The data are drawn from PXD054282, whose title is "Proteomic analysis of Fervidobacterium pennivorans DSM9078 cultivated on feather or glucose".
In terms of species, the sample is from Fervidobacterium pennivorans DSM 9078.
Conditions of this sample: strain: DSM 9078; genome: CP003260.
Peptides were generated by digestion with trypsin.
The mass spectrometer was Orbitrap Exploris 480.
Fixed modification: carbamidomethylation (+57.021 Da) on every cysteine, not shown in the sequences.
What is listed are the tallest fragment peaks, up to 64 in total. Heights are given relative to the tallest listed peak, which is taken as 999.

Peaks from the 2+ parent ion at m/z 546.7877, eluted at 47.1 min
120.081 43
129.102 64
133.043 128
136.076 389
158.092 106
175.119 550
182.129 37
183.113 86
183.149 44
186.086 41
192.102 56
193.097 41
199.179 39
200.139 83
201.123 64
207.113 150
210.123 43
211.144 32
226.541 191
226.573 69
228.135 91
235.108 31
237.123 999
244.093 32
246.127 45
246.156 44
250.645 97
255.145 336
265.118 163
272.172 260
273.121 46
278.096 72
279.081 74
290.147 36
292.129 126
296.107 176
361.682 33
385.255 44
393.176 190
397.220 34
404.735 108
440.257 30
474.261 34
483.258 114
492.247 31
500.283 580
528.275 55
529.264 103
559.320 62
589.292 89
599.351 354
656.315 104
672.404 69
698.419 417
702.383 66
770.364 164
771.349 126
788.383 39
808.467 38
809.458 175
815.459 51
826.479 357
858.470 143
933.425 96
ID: AYGEIVEVGR (prob. 0.98)
Mods: none; Elemental formula: C48H77N13O16; Theoretical neutral mass: 1091.5611 Da; Error: -0.3 ppm; Bond coverage: 5 of 9; Protein: Acyl-CoA hydrolase (Ferpe_0538, H9UAY3); Organism: Fervidobacterium pennivorans; Measured neutral mass: 1091.561 Da; Peptide ends: one end was not made by the enzyme; Order not shown by the fragments: A1-Y2, V6-G9
Marked peaks: 175.119 y1 +R; 559.320 y5; 672.404 y6 +I; 858.470 y8 +GE; 235.108 b2 +AY; 292.129 b3 +G; 158.092 y1-NH3; 207.113 a2; 136.076 imm Y